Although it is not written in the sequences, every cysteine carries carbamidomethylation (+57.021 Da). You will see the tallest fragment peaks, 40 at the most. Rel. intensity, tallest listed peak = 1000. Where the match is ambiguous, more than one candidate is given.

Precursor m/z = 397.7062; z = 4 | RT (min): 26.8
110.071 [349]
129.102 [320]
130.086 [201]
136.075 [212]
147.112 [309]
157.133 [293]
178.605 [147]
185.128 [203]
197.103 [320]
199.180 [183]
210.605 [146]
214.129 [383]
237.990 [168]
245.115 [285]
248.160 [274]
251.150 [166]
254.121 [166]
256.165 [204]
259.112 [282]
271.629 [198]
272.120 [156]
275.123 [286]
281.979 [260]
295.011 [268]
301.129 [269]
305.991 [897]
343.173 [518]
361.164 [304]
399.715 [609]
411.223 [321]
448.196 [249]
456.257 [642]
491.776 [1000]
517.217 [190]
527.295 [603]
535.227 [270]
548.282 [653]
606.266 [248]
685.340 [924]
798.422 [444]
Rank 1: GRM(ox)SSAALIHHYTK
ID confidence: near certain, 99%
Molecular formula: C68H110N22O20S
Theoretical neutral mass: 1586.7987 Da
Mass error: -1.9 ppm
Bonds covered: 12 of 13
Protein match: 4-hydroxy-2-oxoglutarate aldolase, mitochondrial (HOGA1, Q86XE5)
Precursor neutral mass: 1586.796 Da
Residues whose order the peaks leave open: G1-R2
Fragment ions: [(491.776, "y8++"), (685.340, "y5"), (548.282, "y4"), (456.257, "y7++"), (399.715, "y6++"), (527.295, "y9++"), (343.173, "y5++"), (798.422, "y6"), (214.129, "b2"), (110.071, "H immonium"), (411.223, "y3"), (129.102, "y1-H2O"), (197.103, "b2-NH3"), (147.112, "y1"), (361.164, "b3"), (157.133, "internal AL-CO"), (275.123, "internal HH"), (259.112, "b5-H2O++"), (248.160, "y2"), (535.227, "b5"), (301.129, "internal HY"), (448.196, "b4"), (606.266, "b6"), (136.075, "Y immonium"), (256.165, "internal AAL"), (185.128, "internal AL"), (130.086, "y1-NH3"), (517.217, "b5-H2O"), (251.150, "internal IH")]

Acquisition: Biological source: Homo sapiens. Digestion protease: trypsin. The technique used to fragment the peptides was HCD.